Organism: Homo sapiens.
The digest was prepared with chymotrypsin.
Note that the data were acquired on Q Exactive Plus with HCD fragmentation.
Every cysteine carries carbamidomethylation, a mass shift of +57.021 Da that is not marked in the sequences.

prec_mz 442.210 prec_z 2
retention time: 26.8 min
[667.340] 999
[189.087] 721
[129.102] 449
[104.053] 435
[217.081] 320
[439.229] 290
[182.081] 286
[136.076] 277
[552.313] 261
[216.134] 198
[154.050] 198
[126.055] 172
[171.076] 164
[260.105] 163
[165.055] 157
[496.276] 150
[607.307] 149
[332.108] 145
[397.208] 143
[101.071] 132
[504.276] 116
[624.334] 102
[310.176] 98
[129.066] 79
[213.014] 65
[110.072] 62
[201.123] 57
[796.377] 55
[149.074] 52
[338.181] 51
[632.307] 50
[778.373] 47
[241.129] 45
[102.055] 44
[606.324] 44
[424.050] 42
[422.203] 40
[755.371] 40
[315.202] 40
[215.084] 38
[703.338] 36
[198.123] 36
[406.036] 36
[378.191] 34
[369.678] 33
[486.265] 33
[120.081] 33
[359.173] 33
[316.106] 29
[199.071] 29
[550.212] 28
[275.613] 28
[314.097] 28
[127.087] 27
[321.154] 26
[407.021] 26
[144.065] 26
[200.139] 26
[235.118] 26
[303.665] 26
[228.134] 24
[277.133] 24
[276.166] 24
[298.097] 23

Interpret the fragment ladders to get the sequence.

Precursor: m/z 442.210; charge: 2+; neutral mass: 882.405 Da.

Here is the y series, read from the C-terminus and starting from water plus a proton (19.018):
y1 182.081: +163.063 = Y
y2 338.181: +156.100 = R
y3 439.229: +101.048 = T
y4 552.313: +113.084 = L/I
y5 667.340: +115.027 = D
y6 796.377: +129.037 = E
Last y ion to whole peptide (MH+): 87.04 = S

b series read N-terminus first; origin at a proton (1.007):
b2 217.081: +216.074 = a gap, perhaps D + T, or E + S
b3 332.108: +115.027 = D

The spectrum matches SEDITRY, whose calculated mass is 882.408 Da. The steps do not tell L from I, so the letters chosen there are not shown by the ladders.

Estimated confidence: 99%
Explained peaks: Imm-E at 102.055; Imm-Y at 136.076; y1 at 182.081; a2 at 189.087; b2-H2O at 199.071; b2 at 217.081; b3-H2O at 314.097; y2-NH3 at 321.154; b3 at 332.108; y2 at 338.181; y3-NH3 at 422.203; y3 at 439.229; int. DITR at 486.265; y4 at 552.313; y5 at 667.340; y6-H2O at 778.373; y6 at 796.377
Probable co-eluting peptide: GAMQVSKY (2+), giving b2 at 129.066; b3 at 260.105; y2 at 310.176; y3 at 397.208; y4 at 496.276; y5 at 624.334; y6 at 755.371